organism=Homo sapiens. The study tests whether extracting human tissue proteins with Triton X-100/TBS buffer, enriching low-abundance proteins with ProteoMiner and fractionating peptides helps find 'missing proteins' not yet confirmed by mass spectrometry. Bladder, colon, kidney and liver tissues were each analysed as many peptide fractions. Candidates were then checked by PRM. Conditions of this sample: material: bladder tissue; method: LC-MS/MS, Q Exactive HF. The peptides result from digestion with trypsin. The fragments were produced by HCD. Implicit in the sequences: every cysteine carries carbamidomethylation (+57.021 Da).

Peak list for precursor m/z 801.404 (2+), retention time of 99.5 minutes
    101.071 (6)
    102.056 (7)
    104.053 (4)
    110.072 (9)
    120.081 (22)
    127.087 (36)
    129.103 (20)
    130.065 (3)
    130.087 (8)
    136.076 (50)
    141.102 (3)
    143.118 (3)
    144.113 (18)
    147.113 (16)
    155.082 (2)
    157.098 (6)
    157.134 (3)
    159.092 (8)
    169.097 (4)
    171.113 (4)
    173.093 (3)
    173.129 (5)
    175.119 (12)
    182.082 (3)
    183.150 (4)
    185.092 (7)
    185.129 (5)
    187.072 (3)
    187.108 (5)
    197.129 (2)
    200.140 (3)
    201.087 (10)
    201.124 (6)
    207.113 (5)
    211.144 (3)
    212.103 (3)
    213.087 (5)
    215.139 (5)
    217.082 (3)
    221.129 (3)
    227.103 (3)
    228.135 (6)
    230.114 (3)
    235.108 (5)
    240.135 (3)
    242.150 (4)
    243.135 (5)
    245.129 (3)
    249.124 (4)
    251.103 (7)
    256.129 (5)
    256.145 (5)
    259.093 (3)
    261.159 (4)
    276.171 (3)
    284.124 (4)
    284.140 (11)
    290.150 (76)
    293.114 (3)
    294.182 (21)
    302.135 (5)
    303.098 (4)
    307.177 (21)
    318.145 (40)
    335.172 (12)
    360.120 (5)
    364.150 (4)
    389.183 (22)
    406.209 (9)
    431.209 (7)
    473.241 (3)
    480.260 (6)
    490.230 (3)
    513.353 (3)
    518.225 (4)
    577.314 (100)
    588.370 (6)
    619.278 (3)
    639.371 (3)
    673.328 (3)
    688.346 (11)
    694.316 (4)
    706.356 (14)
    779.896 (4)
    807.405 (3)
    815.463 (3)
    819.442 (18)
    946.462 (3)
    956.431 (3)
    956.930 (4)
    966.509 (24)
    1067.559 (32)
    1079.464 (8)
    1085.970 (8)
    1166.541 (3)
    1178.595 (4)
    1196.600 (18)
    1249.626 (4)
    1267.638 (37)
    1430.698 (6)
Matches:
1) [Carbamyl]-KYAETFLEPWFK (confidence 65%)
2) K[Carbamyl]YAETFLEPWFK (confidence 30%)
The doubt is over which residue is modified.
Observed mass: 1600.793 Da
Assignments for the leading candidate: y4 at 577.314 | immonium Y at 136.076 | b2-NH3 at 318.145 | y10 at 1267.638 | y8 at 1067.559 | y7 at 966.509 | immonium F at 120.081 | b3-NH3 at 389.183 | a2 at 307.177 | y2 at 294.182 | y1-H2O at 129.103 | y6 at 819.442 | y9 at 1196.600 | a1 at 144.113 | y1 at 147.113 | y5 at 706.356 | b2 at 335.172 | internal PW at 284.140 | y5-H2O at 688.346 | internal AE at 201.087 | b3 at 406.209 | y1-NH3 at 130.087 | immonium W at 159.092 | immonium E at 102.056 | internal PWF at 431.209 | y11 at 1430.698 | y3 at 480.260 | internal AET at 302.135 | internal LE at 243.135 | internal PW-CO at 256.145 | internal YA at 235.108 | internal LE-CO at 215.139 | internal YA-CO at 207.113 | y10-H2O at 1249.626 | b4-NH3 at 518.225 | internal YAE at 364.150 | internal AET-H2O at 284.124 | internal FL at 261.159 | internal TF at 249.124 | y9-H2O at 1178.595 | b5-NH3 at 619.278 | internal AE-CO at 173.093 | y2-H2O at 276.171 | internal TF-CO at 221.129 | internal EP at 227.103